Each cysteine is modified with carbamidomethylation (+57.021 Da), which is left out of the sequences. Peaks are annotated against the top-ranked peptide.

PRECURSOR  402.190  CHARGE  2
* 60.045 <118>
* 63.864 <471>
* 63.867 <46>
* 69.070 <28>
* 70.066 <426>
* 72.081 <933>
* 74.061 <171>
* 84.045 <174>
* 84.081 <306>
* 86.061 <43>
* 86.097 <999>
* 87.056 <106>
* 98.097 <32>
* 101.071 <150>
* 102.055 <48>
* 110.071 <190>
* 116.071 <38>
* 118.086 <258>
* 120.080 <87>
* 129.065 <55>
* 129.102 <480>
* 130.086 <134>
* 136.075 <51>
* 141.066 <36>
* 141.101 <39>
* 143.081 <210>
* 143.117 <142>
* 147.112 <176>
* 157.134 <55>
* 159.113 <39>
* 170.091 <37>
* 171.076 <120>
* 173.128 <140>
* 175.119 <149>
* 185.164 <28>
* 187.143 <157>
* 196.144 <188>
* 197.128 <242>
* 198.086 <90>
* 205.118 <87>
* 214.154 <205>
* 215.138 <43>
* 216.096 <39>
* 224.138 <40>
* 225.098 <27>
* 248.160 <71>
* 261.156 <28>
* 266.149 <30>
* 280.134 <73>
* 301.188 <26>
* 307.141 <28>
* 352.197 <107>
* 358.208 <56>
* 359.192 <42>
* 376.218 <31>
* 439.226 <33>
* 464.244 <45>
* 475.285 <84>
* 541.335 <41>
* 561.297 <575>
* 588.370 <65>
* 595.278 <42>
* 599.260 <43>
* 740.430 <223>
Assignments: {"118.09": "y1", "205.12": "y2", "215.14": "b2", "352.20": "b3", "439.23": "b4", "599.26": "b5", "197.13": "b2-H2O", "74.06": "a1", "187.14": "a2", "60.05": "imm. S", "72.08": "imm. V", "86.10": "imm. L/I", "110.07": "imm. H"}
Peptide candidates:
#1 TLHSCSV: 0.60

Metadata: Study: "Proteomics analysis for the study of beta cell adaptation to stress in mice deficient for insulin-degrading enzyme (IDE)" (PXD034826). Material from Mus musculus was analysed. Recorded for this sample: strain: NOD; material: pancreatic islets. Peptides were produced with trypsin as the protease. Note that the instrument was timsTOF. Charge deconvolution was applied to those fragments whose charge was readable.